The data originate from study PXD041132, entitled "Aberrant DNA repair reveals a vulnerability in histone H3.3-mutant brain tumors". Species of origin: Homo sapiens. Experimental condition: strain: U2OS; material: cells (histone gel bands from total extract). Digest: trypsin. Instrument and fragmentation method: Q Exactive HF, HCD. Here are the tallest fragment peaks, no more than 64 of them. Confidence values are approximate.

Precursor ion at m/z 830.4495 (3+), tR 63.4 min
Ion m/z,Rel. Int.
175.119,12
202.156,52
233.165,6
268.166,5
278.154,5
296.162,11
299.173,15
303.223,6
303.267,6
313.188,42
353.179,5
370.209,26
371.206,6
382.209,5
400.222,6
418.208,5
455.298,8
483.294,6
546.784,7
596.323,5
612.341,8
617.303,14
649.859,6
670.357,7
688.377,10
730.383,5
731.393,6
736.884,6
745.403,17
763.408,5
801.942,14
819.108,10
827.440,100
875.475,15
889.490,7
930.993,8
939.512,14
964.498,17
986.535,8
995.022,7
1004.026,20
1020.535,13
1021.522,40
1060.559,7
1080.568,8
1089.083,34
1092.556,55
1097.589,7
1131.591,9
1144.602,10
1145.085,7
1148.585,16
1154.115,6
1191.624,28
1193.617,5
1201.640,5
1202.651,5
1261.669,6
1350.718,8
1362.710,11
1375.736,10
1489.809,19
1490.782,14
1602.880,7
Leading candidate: K[+56.0262]QGLEQFINK[+56.0262]VAGHPLAQNER 90%
Mass error: +3.2 ppm
Share of listed intensity explained: 71%
Bonds covered: 17 of 20
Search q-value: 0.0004
Organism: Homo sapiens
Precursor neutral mass: 2488.327 Da
Ion assignments:
- 175.119: y1
- 418.208: y3
- 617.303: y5
- 730.383: y6
- 827.440: y7
- 964.498: y8
- 1021.522: y9
- 1092.556: y10
- 546.784: y10++
- 1191.624: y11
- 596.323: y11++
- 1375.736: y12
- 688.377: y12++
- 1489.809: y13
- 745.403: y13++
- 1602.880: y14
- 801.942: y14++
- 875.475: y15++
- 939.512: y16++
- 1004.026: y17++
- 1060.559: y18++
- 1089.083: y19++
- 313.188: b2
- 370.209: b3
- 483.294: b4
- 612.341: b5
- 649.859: b10++
- 736.884: y13-NH3++
- 930.993: y16-NH3++
- 995.022: y17-H2O++
- 1080.568: y19-NH3++
- 1144.602: y20-NH3++
- 296.162: b2-NH3
- 353.179: b3-NH3
- 455.298: a4
- 299.173: internal-NK[+56.0262]